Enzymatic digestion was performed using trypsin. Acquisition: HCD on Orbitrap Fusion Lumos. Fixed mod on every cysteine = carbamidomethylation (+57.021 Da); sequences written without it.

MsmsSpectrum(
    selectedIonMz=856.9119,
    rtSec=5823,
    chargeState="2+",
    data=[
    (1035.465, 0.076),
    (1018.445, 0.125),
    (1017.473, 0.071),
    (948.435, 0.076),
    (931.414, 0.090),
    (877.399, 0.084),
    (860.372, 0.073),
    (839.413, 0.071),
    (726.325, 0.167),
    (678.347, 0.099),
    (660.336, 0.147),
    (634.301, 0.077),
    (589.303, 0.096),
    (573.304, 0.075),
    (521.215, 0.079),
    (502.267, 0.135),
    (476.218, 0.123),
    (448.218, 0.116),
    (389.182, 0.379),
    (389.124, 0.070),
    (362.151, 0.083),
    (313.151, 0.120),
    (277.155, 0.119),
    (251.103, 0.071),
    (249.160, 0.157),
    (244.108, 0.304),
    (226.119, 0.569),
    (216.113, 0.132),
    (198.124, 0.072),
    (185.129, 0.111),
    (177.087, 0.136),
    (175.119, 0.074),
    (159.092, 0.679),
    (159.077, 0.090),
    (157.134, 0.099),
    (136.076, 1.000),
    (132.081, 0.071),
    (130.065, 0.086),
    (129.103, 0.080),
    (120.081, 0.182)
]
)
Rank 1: GWWGYNLASPQYLAS (fairly high, 90%)
PTMs: none
Monoisotopic mass: 1711.7995 Da
Backbone bonds with an ion: 5 of 14
Neutral mass: 1711.809 Da
Order taken from the database: G1-W2, W3-L7, P10-L13, A14-S15
Ion assignments: 136.08 -> imm. Y; 157.13 -> int(LA-CO); 159.08 -> y2-H2O+; 159.09 -> imm. W; 177.09 -> y2+; 185.13 -> int(LA); 198.12 -> int(PQ-CO); 216.11 -> a2+; 226.12 -> int(PQ); 244.11 -> b2+; 249.16 -> int(YL-CO); 277.16 -> int(YL); 313.15 -> int(SPQ); 389.18 -> int(PQY); 448.22 -> int(GYNL); 476.22 -> int(SPQY); 502.27 -> int(PQYL); 521.22 -> int(WGYN); 573.30 -> int(PQYLA); 660.34 -> y6-H2O+; 678.35 -> y6+; 860.37 -> b7-NH3+; 877.40 -> b7+; 931.41 -> b8-NH3+; 948.44 -> b8+; 1018.45 -> b9-NH3+; 1035.47 -> b9+